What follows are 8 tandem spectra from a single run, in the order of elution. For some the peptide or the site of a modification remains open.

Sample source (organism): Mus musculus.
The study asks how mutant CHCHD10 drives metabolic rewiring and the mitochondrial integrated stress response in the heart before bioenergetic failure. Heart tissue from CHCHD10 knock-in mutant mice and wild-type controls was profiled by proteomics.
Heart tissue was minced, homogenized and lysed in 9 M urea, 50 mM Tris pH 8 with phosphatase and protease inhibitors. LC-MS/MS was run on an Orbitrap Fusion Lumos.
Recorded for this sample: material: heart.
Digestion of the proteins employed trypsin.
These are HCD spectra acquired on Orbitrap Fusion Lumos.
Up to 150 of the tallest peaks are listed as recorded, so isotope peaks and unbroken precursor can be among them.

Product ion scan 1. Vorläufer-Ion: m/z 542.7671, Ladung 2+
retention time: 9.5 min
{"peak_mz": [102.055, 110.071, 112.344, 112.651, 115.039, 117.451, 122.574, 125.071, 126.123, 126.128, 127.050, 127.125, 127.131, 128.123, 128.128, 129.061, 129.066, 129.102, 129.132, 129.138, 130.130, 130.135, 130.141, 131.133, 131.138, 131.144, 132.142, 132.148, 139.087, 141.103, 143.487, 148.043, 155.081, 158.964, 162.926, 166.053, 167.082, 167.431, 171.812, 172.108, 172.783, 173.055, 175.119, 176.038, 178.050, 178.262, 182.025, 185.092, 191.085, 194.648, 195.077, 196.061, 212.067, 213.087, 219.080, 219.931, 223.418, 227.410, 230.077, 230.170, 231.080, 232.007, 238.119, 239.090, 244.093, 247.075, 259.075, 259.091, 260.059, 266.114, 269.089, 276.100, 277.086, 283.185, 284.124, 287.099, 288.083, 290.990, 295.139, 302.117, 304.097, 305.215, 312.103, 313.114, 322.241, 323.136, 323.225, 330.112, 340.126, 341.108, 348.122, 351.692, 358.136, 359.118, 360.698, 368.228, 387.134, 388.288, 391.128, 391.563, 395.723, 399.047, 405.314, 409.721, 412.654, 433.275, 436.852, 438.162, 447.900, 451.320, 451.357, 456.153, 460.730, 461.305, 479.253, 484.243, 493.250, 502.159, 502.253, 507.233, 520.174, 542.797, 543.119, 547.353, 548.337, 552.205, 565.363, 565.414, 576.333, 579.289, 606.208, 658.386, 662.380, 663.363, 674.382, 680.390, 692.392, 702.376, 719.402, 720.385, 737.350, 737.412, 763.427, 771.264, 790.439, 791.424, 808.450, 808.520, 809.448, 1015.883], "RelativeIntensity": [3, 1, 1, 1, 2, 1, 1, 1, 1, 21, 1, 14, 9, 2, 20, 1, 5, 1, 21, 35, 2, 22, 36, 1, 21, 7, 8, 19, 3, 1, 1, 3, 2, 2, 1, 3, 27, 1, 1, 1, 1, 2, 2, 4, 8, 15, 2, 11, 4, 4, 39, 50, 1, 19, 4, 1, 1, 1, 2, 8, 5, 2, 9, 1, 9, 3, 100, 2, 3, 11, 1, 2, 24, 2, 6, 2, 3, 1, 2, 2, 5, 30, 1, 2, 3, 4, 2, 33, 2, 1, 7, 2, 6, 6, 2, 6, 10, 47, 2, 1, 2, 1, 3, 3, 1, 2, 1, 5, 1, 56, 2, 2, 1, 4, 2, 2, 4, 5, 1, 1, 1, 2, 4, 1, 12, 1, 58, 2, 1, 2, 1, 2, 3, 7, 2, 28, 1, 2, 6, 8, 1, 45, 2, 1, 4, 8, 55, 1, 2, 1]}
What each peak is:
259.075	b2-H2O
565.363	y3
451.320	y1
808.450	y6
737.412	y5
130.141	reporter
129.138	reporter
330.112	b3-H2O
305.215	cleaved tag
277.086	b2
130.135	reporter
129.132	reporter
126.128	reporter
131.138	reporter
128.128	reporter
213.087	b2-CH4SO
132.148	reporter
127.125	reporter
548.337	y3-NH3
244.093	internal ADG
127.131	reporter
720.385	y5-NH3
132.142	reporter
791.424	y6-NH3
131.144	reporter
348.122	b3
284.124	b3-CH4SO
719.402	y5-H2O
502.159	b5-H2O
790.439	y6-H2O
230.077	internal DGG
287.099	internal DGGG
173.055	internal DG
395.723	y6-H2O++
809.448	y6 M+1
360.698	y5-NH3++
130.130	reporter
128.123	reporter
126.123	reporter
547.353	y3-H2O
131.133	reporter
520.174	b5
Best hit: [Acetyl]-M[Oxidation]SADGGGK[TMTpro] (leaning)
Measured neutral mass: 1083.520 Da

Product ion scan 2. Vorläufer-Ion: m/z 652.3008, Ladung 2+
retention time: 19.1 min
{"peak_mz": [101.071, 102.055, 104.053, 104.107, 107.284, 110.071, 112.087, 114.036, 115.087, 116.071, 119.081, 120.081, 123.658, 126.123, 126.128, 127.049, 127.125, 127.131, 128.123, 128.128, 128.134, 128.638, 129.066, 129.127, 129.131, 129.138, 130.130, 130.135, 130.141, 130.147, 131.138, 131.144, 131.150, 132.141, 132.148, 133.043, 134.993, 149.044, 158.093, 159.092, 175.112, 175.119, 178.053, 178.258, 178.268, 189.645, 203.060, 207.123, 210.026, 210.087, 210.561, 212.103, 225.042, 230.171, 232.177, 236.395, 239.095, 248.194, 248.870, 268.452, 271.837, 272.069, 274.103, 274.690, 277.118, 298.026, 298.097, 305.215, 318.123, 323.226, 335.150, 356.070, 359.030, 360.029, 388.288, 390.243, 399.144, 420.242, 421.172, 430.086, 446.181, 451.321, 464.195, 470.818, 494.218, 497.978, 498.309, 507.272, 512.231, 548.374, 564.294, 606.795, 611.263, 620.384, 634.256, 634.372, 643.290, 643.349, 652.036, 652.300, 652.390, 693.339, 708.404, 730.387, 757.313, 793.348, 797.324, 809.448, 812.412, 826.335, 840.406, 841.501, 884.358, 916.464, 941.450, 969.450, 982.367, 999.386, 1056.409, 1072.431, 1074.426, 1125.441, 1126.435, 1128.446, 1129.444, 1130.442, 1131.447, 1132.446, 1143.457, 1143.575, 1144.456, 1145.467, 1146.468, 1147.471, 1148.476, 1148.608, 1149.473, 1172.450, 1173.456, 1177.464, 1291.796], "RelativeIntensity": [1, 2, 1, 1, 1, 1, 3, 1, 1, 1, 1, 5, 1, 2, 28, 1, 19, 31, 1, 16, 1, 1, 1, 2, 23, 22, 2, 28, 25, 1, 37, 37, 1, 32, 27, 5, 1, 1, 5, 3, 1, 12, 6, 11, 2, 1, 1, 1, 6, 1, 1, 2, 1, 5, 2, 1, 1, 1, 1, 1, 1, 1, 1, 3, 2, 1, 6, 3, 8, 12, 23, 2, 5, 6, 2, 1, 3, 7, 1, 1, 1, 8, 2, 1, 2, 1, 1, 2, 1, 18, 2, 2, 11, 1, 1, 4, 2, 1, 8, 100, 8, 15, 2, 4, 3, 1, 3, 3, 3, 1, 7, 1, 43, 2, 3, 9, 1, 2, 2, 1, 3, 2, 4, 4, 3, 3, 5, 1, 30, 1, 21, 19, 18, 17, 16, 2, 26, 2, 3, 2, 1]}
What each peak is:
652.300	prec++
884.358	y7
131.138	reporter
131.144	reporter
132.141	reporter
127.131	reporter
130.135	reporter
126.128	reporter
132.148	reporter
130.141	reporter
335.150	y2
129.131	reporter
129.138	reporter
127.125	reporter
128.128	reporter
693.339	b4
175.119	y1
611.263	y4
969.450	b6
318.123	y2-NH3
840.406	b5
420.242	b1
133.043	imm(C(cam))
120.081	imm(F)
158.093	y1-NH3
305.215	cleaved tag
812.412	a5
797.324	y6
112.087	imm(R-NH3)
941.450	a6
507.272	b2
643.290	prec-H2O++
102.055	imm(E)
564.294	b3
464.195	y3
129.127	reporter
130.130	reporter
126.123	reporter
130.147	reporter
446.181	y3-H2O
128.134	reporter
421.172	internal SGEF
128.123	reporter
274.103	internal SGE
131.150	reporter
Best hit: [TMTpro]-DSGEFEC[Carbamidomethyl]R (confident)
Theoretical neutral mass: 1302.5835 Da
Mass error: +2.7 ppm
Protein's organism: Mus musculus
Measured neutral mass: 1302.587 Da
Order not fixed by the main ion series: none

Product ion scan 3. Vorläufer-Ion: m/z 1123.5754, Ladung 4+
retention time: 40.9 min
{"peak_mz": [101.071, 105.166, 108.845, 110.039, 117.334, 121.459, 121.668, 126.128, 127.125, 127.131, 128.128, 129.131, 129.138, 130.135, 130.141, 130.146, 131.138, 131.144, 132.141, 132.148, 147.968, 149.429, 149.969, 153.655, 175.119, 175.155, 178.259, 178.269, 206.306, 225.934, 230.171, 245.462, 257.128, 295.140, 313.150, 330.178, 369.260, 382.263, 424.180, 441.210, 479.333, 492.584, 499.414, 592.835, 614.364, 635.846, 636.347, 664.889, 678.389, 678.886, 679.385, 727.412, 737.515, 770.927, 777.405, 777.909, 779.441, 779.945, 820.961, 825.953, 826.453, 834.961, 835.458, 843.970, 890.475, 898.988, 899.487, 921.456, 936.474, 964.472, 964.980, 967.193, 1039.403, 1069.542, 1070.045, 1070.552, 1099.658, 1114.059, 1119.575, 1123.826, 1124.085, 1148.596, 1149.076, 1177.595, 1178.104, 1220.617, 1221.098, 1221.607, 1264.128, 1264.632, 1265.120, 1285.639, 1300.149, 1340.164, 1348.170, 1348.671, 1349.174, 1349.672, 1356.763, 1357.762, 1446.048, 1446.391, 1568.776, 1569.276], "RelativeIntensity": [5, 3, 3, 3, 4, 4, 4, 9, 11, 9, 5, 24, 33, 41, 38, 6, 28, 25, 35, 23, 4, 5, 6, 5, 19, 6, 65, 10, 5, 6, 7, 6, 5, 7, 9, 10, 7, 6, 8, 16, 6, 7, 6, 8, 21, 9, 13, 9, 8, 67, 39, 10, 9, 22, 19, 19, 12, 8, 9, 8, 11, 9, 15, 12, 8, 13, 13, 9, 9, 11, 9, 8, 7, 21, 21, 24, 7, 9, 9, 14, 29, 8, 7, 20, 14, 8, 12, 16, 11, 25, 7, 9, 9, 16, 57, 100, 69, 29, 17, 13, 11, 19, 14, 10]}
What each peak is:
1348.671	y29++ M+1
1349.174	y29++ M+2
678.886	b7++
1348.170	y29++
130.135	reporter
679.385	b7++ M+1
130.141	reporter
132.141	reporter
129.138	reporter
1349.672	y29++ M+3
131.138	reporter
131.144	reporter
1264.632	y27++ M+1
129.131	reporter
1070.552	y22++ M+2
132.148	reporter
770.927	b9++
614.364	b6++
1069.542	y22++
1070.045	y22++ M+1
1177.595	b18++
777.405	y16++
175.119	y1
777.909	y16++ M+1
1356.763	b7
441.210	internal PSQQ
835.458	b10++ M+1
1178.104	b18++ M+1
1357.762	b7 M+1
898.988	b11++
636.347	y13++ M+1
899.487	b11++ M+1
826.453	b10-NH3++
964.472	y20++
127.125	reporter
1264.128	y27++
727.412	b8++
635.846	y13++
313.150	internal PSQ
834.961	b10++
126.128	reporter
964.980	y20++ M+1
127.131	reporter
737.515	b1
890.475	b11-NH3++
1148.596	y24++
825.953	b10-H2O++
1220.617	y26++
295.140	internal PSQ-H2O
369.260	b1++
1099.658	b5
130.146	reporter
101.071	imm(Q)
128.128	reporter
Best hit: [TMTpro]-K[TMTpro]SSSTQEPSQQPASSGASPLSASEGPESPGSSRPSVAGLR (fairly confident)
Theoretical neutral mass: 4490.2770 Da
Mass error: -1.0 ppm
Protein's organism: Mus musculus
Measured neutral mass: 4490.272 Da
Order not fixed by the main ion series: S2-T5, P12-A13, S15-G16, A17-S18, P19-L20, S21-E24, G25-E27, S28-L39

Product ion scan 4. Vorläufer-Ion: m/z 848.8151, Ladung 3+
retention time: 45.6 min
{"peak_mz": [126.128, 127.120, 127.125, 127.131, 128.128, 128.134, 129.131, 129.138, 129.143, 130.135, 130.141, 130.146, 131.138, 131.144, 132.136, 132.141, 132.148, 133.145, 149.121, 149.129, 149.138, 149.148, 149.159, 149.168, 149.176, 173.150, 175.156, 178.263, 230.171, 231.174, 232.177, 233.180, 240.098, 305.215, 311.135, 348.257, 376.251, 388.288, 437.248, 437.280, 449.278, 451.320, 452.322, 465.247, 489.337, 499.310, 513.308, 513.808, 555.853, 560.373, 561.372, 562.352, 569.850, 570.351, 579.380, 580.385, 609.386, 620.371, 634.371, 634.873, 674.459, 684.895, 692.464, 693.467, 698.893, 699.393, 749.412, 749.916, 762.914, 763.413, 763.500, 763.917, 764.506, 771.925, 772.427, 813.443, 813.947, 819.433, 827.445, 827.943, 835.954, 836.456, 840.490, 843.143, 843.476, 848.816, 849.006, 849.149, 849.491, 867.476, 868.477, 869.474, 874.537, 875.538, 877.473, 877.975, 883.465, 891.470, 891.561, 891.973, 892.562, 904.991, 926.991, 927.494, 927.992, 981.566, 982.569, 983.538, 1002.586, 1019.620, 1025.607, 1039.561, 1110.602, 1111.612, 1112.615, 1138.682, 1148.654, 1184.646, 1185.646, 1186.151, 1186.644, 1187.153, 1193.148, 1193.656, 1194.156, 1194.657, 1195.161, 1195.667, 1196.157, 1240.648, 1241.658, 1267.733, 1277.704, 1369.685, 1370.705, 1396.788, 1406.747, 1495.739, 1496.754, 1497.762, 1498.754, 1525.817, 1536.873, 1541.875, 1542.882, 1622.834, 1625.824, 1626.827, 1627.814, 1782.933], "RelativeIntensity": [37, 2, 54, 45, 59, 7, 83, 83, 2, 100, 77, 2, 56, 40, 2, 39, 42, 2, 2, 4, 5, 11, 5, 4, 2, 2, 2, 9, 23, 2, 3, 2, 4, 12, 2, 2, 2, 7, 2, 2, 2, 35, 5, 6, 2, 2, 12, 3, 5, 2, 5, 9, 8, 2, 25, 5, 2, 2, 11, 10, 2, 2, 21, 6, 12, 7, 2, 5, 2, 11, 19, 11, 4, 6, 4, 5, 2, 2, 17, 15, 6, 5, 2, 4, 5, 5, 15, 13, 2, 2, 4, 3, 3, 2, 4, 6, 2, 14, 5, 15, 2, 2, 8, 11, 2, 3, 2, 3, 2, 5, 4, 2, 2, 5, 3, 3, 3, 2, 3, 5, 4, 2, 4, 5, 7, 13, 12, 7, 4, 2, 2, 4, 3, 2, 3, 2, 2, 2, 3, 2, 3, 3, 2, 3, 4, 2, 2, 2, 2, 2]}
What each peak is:
130.135	reporter
129.138	reporter
129.131	reporter
130.141	reporter
128.128	reporter
131.138	reporter
127.125	reporter
127.131	reporter
132.148	reporter
131.144	reporter
132.141	reporter
126.128	reporter
451.320	y1
579.380	y2
692.464	y3
763.500	y4
827.445	b8++
891.973	b9++ M+1
827.943	b8++ M+1
891.470	b9++
849.149	prec+++ M+1
698.893	b6++
305.215	cleaved tag
513.308	b3++
634.371	b5++
927.494	b10++ M+1
763.917	b7++ M+1
763.413	b7++
634.873	b5++ M+1
562.352	y2-NH3
569.850	b4++
926.991	b10++
699.393	b6++ M+1
128.134	reporter
465.247	b1
693.467	y3 M+1
843.476	prec-NH3+++ M+1
848.816	prec+++
891.561	y5
580.385	y2 M+1
452.322	y1 M+1
1019.620	y6
561.372	y2-H2O
1025.607	b3
764.506	y4 M+1
1267.733	b5
843.143	prec-NH3+++
513.808	b3++ M+1
983.538	b11++
1148.654	y7
874.537	y5-NH3
1277.704	y8
1138.682	b4
1525.817	b7
437.248	a1
449.278	b2++
130.146	reporter
129.143	reporter
127.120	reporter
570.351	b4++ M+1
1396.788	b6
1002.586	y6-NH3
849.491	prec+++ M+2
1406.747	y9
133.145	reporter
892.562	y5 M+1
132.136	reporter
927.992	b10++ M+2
875.538	y5-NH3 M+1
Best hit: [TMTpro]-C[Carbamidomethyl]K[TMTpro]QLEEEQQALQK[TMTpro] (confident)
Theoretical neutral mass: 2543.4199 Da
Mass error: +1.4 ppm
Protein's organism: Mus musculus
Measured neutral mass: 2543.423 Da
Order not fixed by the main ion series: none

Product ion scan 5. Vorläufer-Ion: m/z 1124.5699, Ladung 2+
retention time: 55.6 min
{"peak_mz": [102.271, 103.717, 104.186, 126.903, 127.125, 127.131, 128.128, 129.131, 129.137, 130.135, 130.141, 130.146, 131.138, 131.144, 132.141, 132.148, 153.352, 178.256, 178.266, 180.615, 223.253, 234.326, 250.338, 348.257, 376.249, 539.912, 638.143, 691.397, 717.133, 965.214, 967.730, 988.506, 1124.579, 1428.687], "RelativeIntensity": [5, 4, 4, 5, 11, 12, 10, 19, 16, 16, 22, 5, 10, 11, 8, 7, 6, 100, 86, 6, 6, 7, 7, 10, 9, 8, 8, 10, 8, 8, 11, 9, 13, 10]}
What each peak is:
130.141	reporter
129.131	reporter
129.137	reporter
130.135	reporter
127.131	reporter
127.125	reporter
131.144	reporter
128.128	reporter
691.397	b4
1428.687	y13
131.138	reporter
348.257	a1
988.506	y9
376.249	b1
132.141	reporter
132.148	reporter
130.146	reporter
Best hit: [TMTpro]-ASIDEPEVDIVGEGQTER (tentative)
Measured neutral mass: 2247.125 Da

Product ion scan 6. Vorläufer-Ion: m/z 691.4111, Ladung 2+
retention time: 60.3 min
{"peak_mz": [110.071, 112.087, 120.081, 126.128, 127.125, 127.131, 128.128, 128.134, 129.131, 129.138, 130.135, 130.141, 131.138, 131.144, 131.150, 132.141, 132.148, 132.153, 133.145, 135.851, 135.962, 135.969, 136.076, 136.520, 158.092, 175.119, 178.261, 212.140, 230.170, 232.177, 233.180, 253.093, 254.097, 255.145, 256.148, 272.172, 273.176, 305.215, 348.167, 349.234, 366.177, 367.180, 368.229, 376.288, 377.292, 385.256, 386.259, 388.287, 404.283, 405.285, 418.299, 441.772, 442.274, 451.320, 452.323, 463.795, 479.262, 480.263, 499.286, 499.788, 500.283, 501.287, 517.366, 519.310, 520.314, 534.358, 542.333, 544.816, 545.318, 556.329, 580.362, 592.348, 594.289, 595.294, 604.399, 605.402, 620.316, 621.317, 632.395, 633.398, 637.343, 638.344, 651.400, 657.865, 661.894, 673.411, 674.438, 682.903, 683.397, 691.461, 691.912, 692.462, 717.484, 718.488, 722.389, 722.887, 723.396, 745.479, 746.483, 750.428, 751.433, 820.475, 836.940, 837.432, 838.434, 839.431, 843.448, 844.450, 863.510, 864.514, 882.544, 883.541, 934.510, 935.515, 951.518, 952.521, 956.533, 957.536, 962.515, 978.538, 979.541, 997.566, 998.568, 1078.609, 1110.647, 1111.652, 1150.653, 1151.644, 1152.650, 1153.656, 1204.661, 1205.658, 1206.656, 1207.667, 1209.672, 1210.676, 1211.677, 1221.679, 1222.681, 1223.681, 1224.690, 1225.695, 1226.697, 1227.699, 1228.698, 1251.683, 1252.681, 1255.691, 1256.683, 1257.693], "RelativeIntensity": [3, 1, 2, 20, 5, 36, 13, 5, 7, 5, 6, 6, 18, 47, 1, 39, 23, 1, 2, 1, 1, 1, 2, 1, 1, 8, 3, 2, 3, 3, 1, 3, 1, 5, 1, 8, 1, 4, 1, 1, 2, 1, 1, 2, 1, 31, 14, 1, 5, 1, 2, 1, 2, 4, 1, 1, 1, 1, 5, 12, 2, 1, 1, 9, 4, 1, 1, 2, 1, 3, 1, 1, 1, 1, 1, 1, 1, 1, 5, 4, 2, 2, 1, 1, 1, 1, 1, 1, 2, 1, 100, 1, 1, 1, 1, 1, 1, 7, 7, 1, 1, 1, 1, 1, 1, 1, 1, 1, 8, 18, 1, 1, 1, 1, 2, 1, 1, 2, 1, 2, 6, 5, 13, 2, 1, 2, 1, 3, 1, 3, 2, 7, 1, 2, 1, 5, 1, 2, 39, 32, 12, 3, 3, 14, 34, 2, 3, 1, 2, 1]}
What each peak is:
131.144	reporter
132.141	reporter
127.131	reporter
385.256	y3
132.148	reporter
126.128	reporter
131.138	reporter
386.259	y3 M+1
128.128	reporter
519.310	b2
863.510	y7
272.172	y2
175.119	y1
129.131	reporter
745.479	b4
130.135	reporter
130.141	reporter
127.125	reporter
632.395	b3
255.145	y2-NH3
129.138	reporter
499.286	b6++
997.566	b6
128.134	reporter
404.283	b1
633.398	b3 M+1
520.314	b2 M+1
305.215	cleaved tag
110.071	imm(H)
637.343	y5
376.288	a1
366.177	internal IHD
978.538	y8
133.145	reporter
682.903	prec-NH3++
273.176	y2 M+1
620.316	y5-NH3
368.229	y3-NH3
479.262	internal DLIH
441.772	b5++
256.148	y2-NH3 M+1
604.399	a3
750.428	y6
405.285	b1 M+1
717.484	a4
367.180	internal IHD M+1
112.087	imm(R-NH3)
1110.647	b7
480.263	internal DLIH M+1
605.402	a3 M+1
377.292	a1 M+1
131.150	reporter
132.153	reporter
158.092	y1-NH3
882.544	b5
Best hit: [TMTpro]-VDLIHDLPR (confident)
Theoretical neutral mass: 1380.8050 Da
Mass error: +1.9 ppm
Protein's organism: Mus musculus
Measured neutral mass: 1380.808 Da
Order not fixed by the main ion series: none

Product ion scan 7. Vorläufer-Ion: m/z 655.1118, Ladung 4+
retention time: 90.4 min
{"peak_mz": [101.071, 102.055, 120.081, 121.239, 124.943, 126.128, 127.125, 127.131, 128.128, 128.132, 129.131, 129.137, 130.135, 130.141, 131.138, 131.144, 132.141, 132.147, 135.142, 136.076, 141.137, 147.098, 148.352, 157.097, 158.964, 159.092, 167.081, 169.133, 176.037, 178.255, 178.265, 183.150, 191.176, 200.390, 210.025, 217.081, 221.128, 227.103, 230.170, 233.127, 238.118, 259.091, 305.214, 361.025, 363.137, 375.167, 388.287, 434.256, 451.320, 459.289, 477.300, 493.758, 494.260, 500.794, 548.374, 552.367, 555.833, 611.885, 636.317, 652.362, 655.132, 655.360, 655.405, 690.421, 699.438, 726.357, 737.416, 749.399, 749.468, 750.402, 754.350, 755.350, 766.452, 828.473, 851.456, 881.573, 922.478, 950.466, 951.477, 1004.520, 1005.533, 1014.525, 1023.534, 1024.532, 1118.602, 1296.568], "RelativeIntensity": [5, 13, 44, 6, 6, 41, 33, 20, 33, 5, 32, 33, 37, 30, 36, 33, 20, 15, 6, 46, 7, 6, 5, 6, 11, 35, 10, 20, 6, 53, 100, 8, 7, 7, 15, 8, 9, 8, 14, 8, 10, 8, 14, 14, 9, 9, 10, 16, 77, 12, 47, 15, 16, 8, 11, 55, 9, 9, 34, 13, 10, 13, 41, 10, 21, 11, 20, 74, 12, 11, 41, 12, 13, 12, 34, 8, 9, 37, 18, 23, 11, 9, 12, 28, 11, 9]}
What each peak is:
451.320	y1
749.399	b4
552.367	y2
120.081	imm(F)
126.128	reporter
130.135	reporter
131.138	reporter
636.317	b3
127.125	reporter
129.137	reporter
131.144	reporter
128.128	reporter
129.131	reporter
130.141	reporter
1004.520	b7
699.438	y3
132.141	reporter
127.131	reporter
434.256	b1
132.147	reporter
305.214	cleaved tag
102.055	imm(E)
828.473	y4
750.402	b4 M+1
135.142	reporter
128.132	reporter
101.071	imm(Q)
Best hit: [TMTpro]-ESDLPSAILQTSGVSEFTK[TMTpro] (fairly confident)
Theoretical neutral mass: 2616.4144 Da
Mass error: +1.4 ppm
Measured neutral mass: 2616.418 Da
Order not fixed by the main ion series: S2-D3, P5-A7, I8-S15

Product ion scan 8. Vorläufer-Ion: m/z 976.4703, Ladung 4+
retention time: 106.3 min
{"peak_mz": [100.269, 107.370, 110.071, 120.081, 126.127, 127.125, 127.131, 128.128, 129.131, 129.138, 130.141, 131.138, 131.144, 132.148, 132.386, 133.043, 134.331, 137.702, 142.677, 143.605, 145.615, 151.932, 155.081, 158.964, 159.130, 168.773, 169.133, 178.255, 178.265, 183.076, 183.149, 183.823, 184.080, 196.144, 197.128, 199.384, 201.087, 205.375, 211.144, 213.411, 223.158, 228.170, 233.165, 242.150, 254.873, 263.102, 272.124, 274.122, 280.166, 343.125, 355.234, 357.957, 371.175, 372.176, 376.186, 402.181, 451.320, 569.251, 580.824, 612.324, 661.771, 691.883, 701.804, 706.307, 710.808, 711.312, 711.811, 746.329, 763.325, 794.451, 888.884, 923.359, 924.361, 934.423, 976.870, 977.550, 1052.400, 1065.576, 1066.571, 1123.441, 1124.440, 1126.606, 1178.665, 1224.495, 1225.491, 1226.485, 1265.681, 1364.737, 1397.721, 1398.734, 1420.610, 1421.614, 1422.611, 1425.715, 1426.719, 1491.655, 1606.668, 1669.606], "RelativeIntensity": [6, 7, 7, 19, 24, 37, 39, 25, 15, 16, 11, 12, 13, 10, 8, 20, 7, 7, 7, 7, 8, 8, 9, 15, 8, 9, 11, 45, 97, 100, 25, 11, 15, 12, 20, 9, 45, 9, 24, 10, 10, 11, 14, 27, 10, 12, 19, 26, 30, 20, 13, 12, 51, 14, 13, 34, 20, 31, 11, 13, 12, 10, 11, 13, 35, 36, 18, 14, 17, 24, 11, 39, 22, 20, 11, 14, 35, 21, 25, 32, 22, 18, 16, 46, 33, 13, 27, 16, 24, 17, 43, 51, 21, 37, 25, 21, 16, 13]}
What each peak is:
183.076	b2-H2O
1421.614	y12 M+1
371.175	internal C[Carbamidomethyl]PL
1224.495	y10
201.087	b2
1420.610	y12
127.131	reporter
923.359	y7
127.125	reporter
1425.715	b13
711.312	y12++ M+1
710.808	y12++
1052.400	y8
402.181	internal C[Carbamidomethyl]LQ
1225.491	y10 M+1
1123.441	y9
569.251	y4
242.150	internal LQ
1265.681	b12
274.122	internal LC[Carbamidomethyl]
128.128	reporter
183.149	internal PL-CO
1426.719	b13 M+1
1066.571	b19-H2O++
1397.721	a13
211.144	internal PL
126.127	reporter
1124.440	y9 M+1
924.361	y7 M+1
1491.655	y13
1422.611	y12 M+2
1065.576	b10
197.128	internal PV
133.043	imm(C(cam))
272.124	b3
120.081	imm(F)
711.811	y12++ M+2
763.325	y6
1398.734	a13 M+1
129.138	reporter
1606.668	y14
1178.665	b11
184.080	b2-H2O M+1
129.131	reporter
746.329	y13++
372.176	internal C[Carbamidomethyl]PL M+1
706.307	y5
131.144	reporter
376.186	internal LFD
1226.485	y10 M+2
355.234	internal LQL
263.102	internal FD
131.138	reporter
580.824	b11-H2O++
130.141	reporter
169.133	internal PV-CO
701.804	y12-H2O++
132.148	reporter
155.081	internal PG
110.071	imm(H)
Best hit: [Acetyl]-SAAPGLLRQELSC[Carbamidomethyl]PLC[Carbamidomethyl]LQLFDAPVTAEC[Carbamidomethyl]GHSFC[Carbamidomethyl]R (fairly confident)
Theoretical neutral mass: 3901.8372 Da
Mass error: +3.8 ppm
Protein's organism: Mus musculus
Measured neutral mass: 3901.852 Da
Order not fixed by the main ion series: S1-A2, P4-E10, P14-F20, P23-V24, S31-R34